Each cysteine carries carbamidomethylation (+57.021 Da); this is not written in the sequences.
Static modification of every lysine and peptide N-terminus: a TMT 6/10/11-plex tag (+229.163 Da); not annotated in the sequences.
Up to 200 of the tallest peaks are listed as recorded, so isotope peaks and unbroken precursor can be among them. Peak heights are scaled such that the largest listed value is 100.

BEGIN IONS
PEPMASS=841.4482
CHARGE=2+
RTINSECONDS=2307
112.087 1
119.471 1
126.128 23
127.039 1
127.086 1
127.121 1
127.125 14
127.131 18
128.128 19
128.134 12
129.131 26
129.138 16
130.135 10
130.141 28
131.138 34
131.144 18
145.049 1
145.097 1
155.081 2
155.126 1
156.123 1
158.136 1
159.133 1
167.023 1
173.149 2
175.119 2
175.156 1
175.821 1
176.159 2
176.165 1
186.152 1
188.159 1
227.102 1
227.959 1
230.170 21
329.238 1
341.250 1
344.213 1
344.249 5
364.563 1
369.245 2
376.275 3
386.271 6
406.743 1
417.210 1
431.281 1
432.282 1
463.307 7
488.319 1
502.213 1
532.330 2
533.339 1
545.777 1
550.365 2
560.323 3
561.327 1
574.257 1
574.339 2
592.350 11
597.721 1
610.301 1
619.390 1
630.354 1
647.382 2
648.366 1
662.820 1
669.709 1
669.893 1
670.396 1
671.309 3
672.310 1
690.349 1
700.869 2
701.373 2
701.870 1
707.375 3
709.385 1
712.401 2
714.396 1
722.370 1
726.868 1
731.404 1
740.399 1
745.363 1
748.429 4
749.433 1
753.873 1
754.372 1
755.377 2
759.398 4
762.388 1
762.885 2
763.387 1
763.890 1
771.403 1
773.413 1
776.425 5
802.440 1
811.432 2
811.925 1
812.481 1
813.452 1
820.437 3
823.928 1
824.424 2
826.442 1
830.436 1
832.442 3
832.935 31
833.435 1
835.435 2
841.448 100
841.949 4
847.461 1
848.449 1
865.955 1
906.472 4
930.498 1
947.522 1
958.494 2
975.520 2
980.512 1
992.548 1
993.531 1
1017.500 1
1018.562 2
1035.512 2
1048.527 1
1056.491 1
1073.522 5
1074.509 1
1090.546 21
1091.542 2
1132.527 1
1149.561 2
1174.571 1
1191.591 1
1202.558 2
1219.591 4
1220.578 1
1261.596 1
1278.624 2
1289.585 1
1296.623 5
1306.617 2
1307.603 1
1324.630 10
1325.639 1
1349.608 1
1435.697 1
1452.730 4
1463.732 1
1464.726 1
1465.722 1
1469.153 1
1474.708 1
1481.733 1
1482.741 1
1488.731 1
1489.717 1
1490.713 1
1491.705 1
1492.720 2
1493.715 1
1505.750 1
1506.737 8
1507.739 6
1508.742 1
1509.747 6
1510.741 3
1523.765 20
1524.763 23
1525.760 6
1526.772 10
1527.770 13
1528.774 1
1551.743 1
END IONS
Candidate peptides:
#1 RFNEAQDESK (confidence 0.99)
Mods: only the fixed ones
Chemical formula: C66[13C]8H118N18[15N]2O24
Matched intensity: 68%
Cleavages seen: 9 of 9
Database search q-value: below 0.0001
Organism: Drosophila melanogaster
Observed mass: 1680.882 Da
Residues the ladder does not order: none
Assignments: 112.09 (Imm-R-NH3), 126.13 (reporter), 127.12 (reporter), 127.13 (reporter), 127.13 (reporter), 128.13 (reporter), 128.13 (reporter), 129.13 (reporter), 129.14 (reporter), 130.14 (reporter), 130.14 (reporter), 131.14 (reporter), 131.14 (reporter), 230.17 (intact tag), 376.28 (y1), 386.27 (b1), 463.31 (y2), 545.78 (b7 2+), 574.34 (y3-H2O), 592.35 (y3), 610.30 (b8 2+), 619.39 (a3), 630.35 (b3-NH3), 647.38 (b3), 690.35 (y4-NH3), 707.38 (y4), 748.43 (a4), 749.43 (a4 iso1), 759.40 (b4-NH3), 776.43 (b4), 830.44 (b5-NH3), 832.44 (parent-H2O 2+), 832.94 (parent-NH3 2+), 833.44 (parent-NH3 2+ iso1), 835.44 (y5), 841.45 (parent 2+), 841.95 (parent 2+ iso1), 847.46 (b5), 906.47 (y6), 947.52 (a6), 958.49 (b6-NH3), 975.52 (b6), 1017.50 (y7-H2O), 1035.51 (y7), 1073.52 (b7-NH3), 1090.55 (b7), 1091.54 (b7 iso1), 1132.53 (y8-NH3), 1149.56 (y8), 1191.59 (a8), 1202.56 (b8-NH3), 1219.59 (b8), 1278.62 (y9-H2O), 1289.59 (b9-NH3), 1296.62 (y9), 1306.62 (b9)

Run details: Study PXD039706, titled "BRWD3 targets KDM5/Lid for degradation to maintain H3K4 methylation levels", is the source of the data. Sample origin: Drosophila melanogaster. Conditions of this sample: material: embryos; time: 18-24 h after egg laying; extract: anti-HA immunoprecipitation; mixed conditions: BRWD3-HA IP and Oregon-R control IP, 3 replicates each. Peptides were generated by digestion with trypsin. Run on Orbitrap Fusion, fragmented with HCD.